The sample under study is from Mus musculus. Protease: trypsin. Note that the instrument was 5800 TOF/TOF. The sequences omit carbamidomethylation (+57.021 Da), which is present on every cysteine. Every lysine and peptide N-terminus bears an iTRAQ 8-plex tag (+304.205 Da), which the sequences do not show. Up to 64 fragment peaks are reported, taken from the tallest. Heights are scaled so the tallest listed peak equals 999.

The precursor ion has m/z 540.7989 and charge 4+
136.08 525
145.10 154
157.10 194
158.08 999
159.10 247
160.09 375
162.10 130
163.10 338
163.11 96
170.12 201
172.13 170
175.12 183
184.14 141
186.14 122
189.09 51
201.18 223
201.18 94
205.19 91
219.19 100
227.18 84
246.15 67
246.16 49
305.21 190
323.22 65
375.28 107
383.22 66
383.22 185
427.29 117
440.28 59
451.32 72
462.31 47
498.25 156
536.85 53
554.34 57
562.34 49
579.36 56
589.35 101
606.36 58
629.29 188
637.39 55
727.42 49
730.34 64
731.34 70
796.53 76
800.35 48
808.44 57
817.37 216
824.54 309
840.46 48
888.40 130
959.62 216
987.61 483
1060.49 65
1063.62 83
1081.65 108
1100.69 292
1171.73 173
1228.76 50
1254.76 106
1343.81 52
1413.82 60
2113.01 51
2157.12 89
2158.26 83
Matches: {"SKYLATASTMDHAR": "secure, 99%"}
PTMs: only the fixed ones
Formula: C79[13C]14H154N26[15N]2O28S
Monoisotopic mass: 2159.1618 Da
Explained intensity: 37%
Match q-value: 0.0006
Source protein: Myelin basic protein (Mbp, P04370)
Location: 144-157
Taxon: Mus musculus
Residues the ladder does not order: S1-K2
Annotated peaks: 136.08: imm Y | 987.61: b3 | 824.54: b2 | 1100.69: b4 | 959.62: a3 | 817.37: y7 | 629.29: y5 | 175.12: y1 | 1171.73: b5 | 498.25: y4 | 888.40: y8 | 1254.76: b6-H2O | 796.53: a2 | 383.22: y3 | 1060.49: y10 | 730.34: y6 | 1413.82: b8-NH3 | 1343.81: b7 | 246.16: y2 | 800.35: y7-NH3